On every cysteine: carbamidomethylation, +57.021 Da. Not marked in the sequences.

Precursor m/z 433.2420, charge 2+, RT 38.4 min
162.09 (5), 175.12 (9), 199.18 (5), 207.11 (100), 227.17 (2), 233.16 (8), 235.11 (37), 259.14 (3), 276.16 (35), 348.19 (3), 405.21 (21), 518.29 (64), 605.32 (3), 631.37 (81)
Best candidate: SFILETR (prob. 98%)
Elemental formula: C39H64N10O12
Error: -1.2 ppm
Bond coverage: 5 of 6
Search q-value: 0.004
Measured neutral mass: 864.469 Da
Order taken from the database: S1-F2
Peak assignments:
175.12 → y(1)
199.18 → int(IL-CO)
207.11 → a(2)
227.17 → int(IL)
235.11 → b(2)
259.14 → y(2)-NH3
276.16 → y(2)
348.19 → b(3)
405.21 → y(3)
518.29 → y(4)
631.37 → y(5)

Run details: Proteolytic enzyme: trypsin. Instrument: Q Exactive.